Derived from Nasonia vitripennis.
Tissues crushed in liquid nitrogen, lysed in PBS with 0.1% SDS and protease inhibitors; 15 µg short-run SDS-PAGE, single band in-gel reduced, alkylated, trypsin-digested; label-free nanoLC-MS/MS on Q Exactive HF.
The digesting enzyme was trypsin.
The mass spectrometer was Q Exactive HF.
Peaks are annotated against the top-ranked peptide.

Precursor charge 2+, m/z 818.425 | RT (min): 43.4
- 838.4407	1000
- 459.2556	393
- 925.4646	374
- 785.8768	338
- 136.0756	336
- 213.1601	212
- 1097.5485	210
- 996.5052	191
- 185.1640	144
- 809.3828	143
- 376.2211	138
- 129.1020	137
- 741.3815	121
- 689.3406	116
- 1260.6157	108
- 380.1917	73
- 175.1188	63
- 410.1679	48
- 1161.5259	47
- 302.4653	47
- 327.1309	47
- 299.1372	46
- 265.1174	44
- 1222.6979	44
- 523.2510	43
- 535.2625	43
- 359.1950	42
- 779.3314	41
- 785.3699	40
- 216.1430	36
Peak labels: y1-H2O at 129.1020 | imm. Y at 136.0756 | a2 at 185.1640 | b2 at 213.1601 | internal YT at 265.1174 | internal YY-CO at 299.1372 | internal YY at 327.1309 | b3 at 376.2211 | internal PPGQ at 380.1917 | y4 at 459.2556 | y7 at 741.3815 | y8 at 838.4407 | y9 at 925.4646 | y10 at 996.5052 | y11 at 1097.5485 | y12 at 1260.6157
Putative peptide: VLYYTASPPGQPSQK (confident)
Modified residues: none | Molecular formula: C75H114N18O23 | Calculated mass: 1634.8304 Da | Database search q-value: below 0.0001 | Order not shown by the fragments: V1-L2, P9-Q11, P12-K15